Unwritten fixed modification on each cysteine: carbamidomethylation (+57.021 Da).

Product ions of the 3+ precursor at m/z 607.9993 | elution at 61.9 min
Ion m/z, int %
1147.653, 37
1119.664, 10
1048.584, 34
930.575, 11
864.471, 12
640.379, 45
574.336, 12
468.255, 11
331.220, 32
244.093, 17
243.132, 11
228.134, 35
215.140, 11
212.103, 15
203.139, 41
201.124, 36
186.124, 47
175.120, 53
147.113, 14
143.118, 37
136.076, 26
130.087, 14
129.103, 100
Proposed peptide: IRAAIDSHALVQTAGDLA 0.90
PTMs: none
Monoisotopic mass: 1820.9745 Da
Precursor error: +0.9 ppm
Share of listed intensity explained: 33%
Bond coverage: 6 of 17
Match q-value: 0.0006
Observed mass: 1820.976 Da
Fragment matches:
- 203.139: y2
- 640.379: b6
- 864.471: b8
- 468.255: b9++
- 1048.584: b10
- 1147.653: b11
- 574.336: b11++
- 1119.664: a11
- 244.093: internal AGD

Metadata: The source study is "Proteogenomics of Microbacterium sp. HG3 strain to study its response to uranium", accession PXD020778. The sample analysed here came from Microbacterium sp. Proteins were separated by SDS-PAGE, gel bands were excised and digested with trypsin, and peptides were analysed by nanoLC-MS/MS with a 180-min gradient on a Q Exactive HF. Sample conditions: strain: HG3. Digestion protease: trypsin. Instrument | Q Exactive HF.